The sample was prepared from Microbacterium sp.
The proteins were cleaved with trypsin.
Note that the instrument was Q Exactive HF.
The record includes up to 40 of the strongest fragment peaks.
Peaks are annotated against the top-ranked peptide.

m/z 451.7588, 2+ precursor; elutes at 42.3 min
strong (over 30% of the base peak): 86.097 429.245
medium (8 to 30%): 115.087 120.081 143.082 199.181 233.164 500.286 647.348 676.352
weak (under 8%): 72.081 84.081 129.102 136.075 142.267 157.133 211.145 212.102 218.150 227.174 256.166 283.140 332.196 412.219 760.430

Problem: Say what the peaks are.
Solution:
Imm-K-NH3	84.081
Imm-L/I	86.097
a2	115.087
Imm-F	120.081
y1-H2O	129.102
b2	143.082
internal PN	212.102
y2	218.150
b3	256.166
internal APN	283.140
y3	332.196
y4-NH3	412.219
y4	429.245
y5	500.286
y6	647.348
y7	760.430

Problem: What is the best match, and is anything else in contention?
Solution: AALFAPNAK (confidence 0.99)

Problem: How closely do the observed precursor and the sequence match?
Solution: The error is +1.0 ppm, given a calculated m/z of 451.7584.

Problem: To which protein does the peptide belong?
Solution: Acetolactate synthase (PWF71_09400, A0AAJ5SGX7, Microbacterium maritypicum), residues 307 to 315 (other genes whose proteins hold it: 2).

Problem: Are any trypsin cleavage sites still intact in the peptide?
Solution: No missed cleavages.